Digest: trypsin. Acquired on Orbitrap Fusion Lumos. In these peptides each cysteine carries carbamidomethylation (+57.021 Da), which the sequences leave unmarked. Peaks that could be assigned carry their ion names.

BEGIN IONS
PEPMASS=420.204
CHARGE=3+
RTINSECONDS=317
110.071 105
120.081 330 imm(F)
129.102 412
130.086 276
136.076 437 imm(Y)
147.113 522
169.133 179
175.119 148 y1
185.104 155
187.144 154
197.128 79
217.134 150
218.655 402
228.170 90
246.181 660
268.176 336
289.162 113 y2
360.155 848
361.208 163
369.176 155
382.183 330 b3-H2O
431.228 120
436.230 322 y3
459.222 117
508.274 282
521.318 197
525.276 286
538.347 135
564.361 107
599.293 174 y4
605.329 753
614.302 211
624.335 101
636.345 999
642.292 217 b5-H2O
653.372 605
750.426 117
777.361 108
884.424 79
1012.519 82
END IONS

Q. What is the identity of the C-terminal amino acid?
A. Residue: arginine (R).

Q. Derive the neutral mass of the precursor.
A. The m/z less the proton mass (1.00728), all multiplied by 3, is 1257.590 Da.

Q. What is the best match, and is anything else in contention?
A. ENRPYYFNR (secure, 99%)

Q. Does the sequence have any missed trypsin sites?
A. No, none.

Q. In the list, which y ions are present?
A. y1, y2, y3 and y4.

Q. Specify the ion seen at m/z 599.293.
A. Ion y4 is the peak at m/z 599.293: the last 4 residues (YFNR), charge 1+.